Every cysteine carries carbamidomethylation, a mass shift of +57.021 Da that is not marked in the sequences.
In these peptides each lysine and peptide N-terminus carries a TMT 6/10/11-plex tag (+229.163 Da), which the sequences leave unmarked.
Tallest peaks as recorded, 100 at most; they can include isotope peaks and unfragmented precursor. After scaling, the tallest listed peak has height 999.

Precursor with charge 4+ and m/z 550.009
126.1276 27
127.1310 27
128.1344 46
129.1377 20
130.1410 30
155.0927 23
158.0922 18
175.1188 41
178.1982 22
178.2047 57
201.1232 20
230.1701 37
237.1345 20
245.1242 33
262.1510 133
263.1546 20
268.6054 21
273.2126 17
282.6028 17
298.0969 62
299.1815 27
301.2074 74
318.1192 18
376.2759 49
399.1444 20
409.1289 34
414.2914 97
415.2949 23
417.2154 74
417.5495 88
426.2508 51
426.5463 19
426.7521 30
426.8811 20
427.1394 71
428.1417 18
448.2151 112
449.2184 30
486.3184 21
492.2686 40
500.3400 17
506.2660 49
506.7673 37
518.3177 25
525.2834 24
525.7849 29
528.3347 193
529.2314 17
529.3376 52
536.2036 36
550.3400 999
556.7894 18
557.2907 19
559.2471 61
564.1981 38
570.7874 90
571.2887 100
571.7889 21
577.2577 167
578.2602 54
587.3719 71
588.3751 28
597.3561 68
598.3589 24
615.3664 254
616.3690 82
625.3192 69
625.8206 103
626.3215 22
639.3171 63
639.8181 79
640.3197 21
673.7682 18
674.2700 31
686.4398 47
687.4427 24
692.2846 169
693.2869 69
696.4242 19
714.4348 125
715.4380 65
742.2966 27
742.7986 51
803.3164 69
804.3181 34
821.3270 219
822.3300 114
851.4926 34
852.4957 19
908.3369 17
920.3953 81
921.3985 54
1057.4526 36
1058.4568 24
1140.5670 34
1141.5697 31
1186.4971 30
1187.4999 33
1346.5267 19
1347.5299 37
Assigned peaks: y1 +R (175.1188); y2 +S (262.1510); y4 +GE (448.2151); y5 +E (577.2577); y6 +D (692.2846); y7 +E (821.3270); y8 +V (920.3953); y9 +H (1057.4526); y9^2+ (529.2314); y10 +E (1186.4971); y11 +C (1346.5267); y11^2+ (673.7682); y12^2+ +H (742.2966); b1 +A (301.2074); b2 +L (414.2914); b3 +N (528.3347); b4 +S (615.3664); b5 +V (714.4348); b6 +H (851.4926); b6^2+ (426.2508); b7^2+ +C (506.2660); b8 +E (1140.5670); b8^2+ (570.7874); b9^2+ +H (639.3171); b9^3+ (426.5463); y1-17 (158.0922); y2-17 (245.1242); y5-18 (559.2471); y6-18 (674.2700); y7-18 (803.3164); b4-18 (597.3561); b5-18 (696.4242); a1 (273.2126); a3 (500.3400); a4 (587.3719); a5 (686.4398); internal-VH (237.1345); internal-HC (298.0969); internal-HCE-18 (409.1289); internal-HCE (427.1394); internal-HCEH (564.1981); tag ion (230.1701); reporter (126.1276); reporter (127.1310); reporter (128.1344); reporter (129.1377); reporter (130.1410); y2 isotope (263.1546); b2 isotope (415.2949); b6^2+ isotope (426.7521); b9^3+ isotope (426.8811); internal-HCE isotope (428.1417); y4 isotope (449.2184); b7^2+ isotope (506.7673); b3 isotope (529.3376); b8^2+ isotope (571.2887); b8^2+ 2nd isotope (571.7889); y5 isotope (578.2602); a4 isotope (588.3751); b4-18 isotope (598.3589); b4 isotope (616.3690); b9^2+ isotope (639.8181); b9^2+ 2nd isotope (640.3197); a5 isotope (687.4427); y6 isotope (693.2869); b5 isotope (715.4380); y7-18 isotope (804.3181); y7 isotope (822.3300); b6 isotope (852.4957); y8 isotope (921.3985); y9 isotope (1058.4568); b8 isotope (1141.5697); y10 isotope (1187.4999)
Peptide matches:
#1 ALNSVHCEHVEDEGESR (prob. 99%)
Calculated monoisotopic mass: 2196.0068 Da
Bonds covered: 15 of 16
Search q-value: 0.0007
Protein: Acetyl-CoA carboxylase 1 (Acaca, Q5SWU9)
Protein positions: 1762-1778
Organism: Mus musculus
Precursor neutral mass: 2196.007 Da
Order taken from the database: G14-E15

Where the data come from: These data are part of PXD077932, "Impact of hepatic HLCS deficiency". Taxon: Mus musculus. Study of how liver-specific loss of the biotin ligase Hlcs, which removes all biotin-dependent carboxylation, changes the liver proteome. Livers of 24 h fasted Hlcs floxed mice injected with eGFP (control) or iCre virus were pooled in one TMT 10-plex set and fractionated into 24 fractions. Conditions of this sample: run type: fraction series; material: liver; genotype: Hlcs floxed; time: 24 h fasted; tmt mix: eGFP-injected control and iCre-injected Hlcs liver knockout; fraction: 9. Protease used: trypsin. Tandem mass spectra were obtained on Orbitrap Fusion Lumos by means of HCD fragmentation.